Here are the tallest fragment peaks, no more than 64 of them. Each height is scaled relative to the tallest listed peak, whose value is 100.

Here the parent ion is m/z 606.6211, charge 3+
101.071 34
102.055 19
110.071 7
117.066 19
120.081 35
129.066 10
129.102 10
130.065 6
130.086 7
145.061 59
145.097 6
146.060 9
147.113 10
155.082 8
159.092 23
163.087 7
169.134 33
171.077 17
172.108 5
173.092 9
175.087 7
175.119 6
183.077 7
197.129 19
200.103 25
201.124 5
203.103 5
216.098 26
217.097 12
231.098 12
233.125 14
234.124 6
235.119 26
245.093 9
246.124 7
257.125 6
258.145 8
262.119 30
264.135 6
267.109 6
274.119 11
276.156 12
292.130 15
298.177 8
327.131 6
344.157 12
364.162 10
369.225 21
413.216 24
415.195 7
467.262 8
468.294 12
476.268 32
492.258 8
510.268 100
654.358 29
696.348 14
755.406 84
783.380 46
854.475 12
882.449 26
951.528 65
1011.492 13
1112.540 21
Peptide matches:
- SGAQATW(+3.99)TEVSWPHEK (confidence 0.85)
Modified residues: oxidation to kynurenine on W7
Theoretical neutral mass: 1816.8380 Da
Matched intensity: 45%
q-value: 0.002
Neutral mass: 1816.841 Da
Peak annotations:
147.113: y1 +K
276.156: y2 +E
413.216: y3 +H
510.268: y4 +P
696.348: y5 +W
783.380: y6 +S
882.449: y7 +V
1011.492: y8 +E
1112.540: y9 +T
145.061: b2 +SG
216.098: b3 +A
344.157: b4 +Q
415.195: b5 +A
129.102: y1-H2O
130.086: y1-NH3
258.145: y2-H2O
492.258: y4-H2O
327.131: b4-NH3
117.066: a2
257.125: int(GAQ)
364.162: int(PHE)
101.071: imm Q
102.055: imm E
110.071: imm H
159.092: imm W

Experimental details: Sample source (organism): Mus musculus. Conditions of this sample: material: blood plasma. The peptides come from proteins digested with trypsin. Dissociation method: HCD.